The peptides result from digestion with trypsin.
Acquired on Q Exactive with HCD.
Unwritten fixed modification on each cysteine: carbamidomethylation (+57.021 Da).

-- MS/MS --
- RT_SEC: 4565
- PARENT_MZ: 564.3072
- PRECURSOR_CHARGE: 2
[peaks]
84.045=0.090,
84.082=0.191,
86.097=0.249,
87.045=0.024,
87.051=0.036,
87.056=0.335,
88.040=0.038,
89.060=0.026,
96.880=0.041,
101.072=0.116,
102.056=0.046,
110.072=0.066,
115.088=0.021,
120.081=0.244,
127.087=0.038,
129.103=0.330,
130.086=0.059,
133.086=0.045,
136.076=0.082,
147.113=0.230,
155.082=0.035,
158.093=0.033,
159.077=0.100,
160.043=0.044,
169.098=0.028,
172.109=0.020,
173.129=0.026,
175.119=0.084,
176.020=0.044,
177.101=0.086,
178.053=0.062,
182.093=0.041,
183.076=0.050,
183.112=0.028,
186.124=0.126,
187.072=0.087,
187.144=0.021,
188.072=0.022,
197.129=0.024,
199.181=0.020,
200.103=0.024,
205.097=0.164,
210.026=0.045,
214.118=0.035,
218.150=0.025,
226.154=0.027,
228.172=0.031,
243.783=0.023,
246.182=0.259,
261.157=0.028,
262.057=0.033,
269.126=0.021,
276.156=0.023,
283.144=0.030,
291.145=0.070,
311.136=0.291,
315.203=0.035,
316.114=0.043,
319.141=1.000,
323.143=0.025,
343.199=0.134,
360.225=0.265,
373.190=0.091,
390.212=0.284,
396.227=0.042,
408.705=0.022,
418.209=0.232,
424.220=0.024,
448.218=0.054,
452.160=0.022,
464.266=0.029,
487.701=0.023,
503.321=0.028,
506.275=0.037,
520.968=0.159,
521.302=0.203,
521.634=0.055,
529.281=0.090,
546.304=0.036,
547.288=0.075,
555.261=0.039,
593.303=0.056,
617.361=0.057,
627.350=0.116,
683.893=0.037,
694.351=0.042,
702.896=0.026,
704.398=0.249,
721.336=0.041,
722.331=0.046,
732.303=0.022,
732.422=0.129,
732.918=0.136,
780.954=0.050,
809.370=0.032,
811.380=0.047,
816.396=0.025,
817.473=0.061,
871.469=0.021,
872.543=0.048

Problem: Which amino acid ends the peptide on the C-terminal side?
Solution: K, lysine.

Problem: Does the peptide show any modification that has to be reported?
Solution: Yes, as follows: cyclisation to pyroglutamate on the N-terminus.

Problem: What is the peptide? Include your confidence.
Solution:
- [-17.0265]-QAQISNITAAK (99%)

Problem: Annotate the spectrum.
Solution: y1 = 147.113 | y2 = 218.150 | y5 = 503.321 | y6 = 617.361 | y7 = 704.398 | y8 = 817.473 | b2 = 183.076 | b3 = 311.136 | b4 = 424.220 | y1-H2O = 129.103 | y1-NH3 = 130.086 | y9-H2O++ = 464.266 | a1 = 84.045 | a2 = 155.082 | a3 = 283.144 | a4 = 396.227 | imm. K-NH3 = 84.082 | imm. L/I = 86.097 | imm. N = 87.056 | imm. Q = 101.072

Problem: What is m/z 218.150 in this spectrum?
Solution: Assignment for m/z 218.150: y2, i.e. the last 2 residues (AK), charge 1+.

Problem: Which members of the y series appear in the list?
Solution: y1, y2, y5, y6, y7 and y8.